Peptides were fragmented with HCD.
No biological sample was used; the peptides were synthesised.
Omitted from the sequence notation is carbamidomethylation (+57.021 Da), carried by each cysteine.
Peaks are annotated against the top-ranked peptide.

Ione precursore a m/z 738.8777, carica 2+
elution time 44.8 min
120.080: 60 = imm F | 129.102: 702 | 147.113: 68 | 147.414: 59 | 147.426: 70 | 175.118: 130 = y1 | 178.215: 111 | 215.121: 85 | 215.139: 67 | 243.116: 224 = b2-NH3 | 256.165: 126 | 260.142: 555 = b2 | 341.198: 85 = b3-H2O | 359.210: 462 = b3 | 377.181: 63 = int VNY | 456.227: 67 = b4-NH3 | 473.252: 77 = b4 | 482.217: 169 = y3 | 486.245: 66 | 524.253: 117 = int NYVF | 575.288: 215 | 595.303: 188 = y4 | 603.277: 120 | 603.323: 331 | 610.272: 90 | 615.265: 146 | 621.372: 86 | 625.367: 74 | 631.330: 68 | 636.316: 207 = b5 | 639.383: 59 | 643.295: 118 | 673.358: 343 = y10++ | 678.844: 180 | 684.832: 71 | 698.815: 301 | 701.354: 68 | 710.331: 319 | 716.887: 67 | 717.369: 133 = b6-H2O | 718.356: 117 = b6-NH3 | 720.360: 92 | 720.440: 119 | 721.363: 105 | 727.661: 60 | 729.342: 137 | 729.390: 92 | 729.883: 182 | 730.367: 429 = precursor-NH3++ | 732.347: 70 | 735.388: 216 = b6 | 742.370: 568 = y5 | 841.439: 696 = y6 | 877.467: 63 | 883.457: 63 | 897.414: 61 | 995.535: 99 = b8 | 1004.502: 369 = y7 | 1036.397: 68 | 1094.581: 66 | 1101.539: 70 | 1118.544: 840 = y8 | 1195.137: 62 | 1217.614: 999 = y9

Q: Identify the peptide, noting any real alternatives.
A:
1. MKVNYVFICFR | 99%

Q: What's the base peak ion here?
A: The ion y9 accounts for m/z 1217.614: the last 9 residues (VNYVFICFR), charge 1+.

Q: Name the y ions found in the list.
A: y1, y3, y4, y5, y6, y7, y8, y9 and y10.